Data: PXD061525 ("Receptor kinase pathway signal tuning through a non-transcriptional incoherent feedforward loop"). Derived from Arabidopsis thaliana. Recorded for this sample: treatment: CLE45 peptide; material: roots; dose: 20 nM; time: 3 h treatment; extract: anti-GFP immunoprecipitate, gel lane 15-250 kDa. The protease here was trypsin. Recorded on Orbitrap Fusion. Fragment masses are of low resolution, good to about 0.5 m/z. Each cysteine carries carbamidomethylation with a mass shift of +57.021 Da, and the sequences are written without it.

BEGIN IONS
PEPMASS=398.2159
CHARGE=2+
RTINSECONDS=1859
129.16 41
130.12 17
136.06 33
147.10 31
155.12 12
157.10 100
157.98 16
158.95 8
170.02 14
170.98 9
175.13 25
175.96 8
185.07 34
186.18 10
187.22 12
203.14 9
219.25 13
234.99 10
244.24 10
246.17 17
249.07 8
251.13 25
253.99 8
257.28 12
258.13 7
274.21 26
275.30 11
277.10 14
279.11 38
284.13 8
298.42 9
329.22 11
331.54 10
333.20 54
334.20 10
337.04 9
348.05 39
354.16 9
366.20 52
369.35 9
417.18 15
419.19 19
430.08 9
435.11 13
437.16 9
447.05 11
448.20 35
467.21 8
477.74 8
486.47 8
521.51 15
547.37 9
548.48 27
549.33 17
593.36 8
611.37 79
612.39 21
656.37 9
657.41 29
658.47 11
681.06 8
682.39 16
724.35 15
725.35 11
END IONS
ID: ALYDSVK (99%)
PTMs: none
Molecular formula: C36H58N8O12
Bond coverage: 6 of 6
Measured neutral mass: 794.417 Da
Order taken from the database: none
Assignments:
129.16,y1-H2O
136.06,imm Y
147.10,y1
157.10,a2
185.07,b2
246.17,y2
333.20,y3
348.05,b3
448.20,y4
593.36,y5-H2O
611.37,y5
612.39,y5 13C
724.35,y6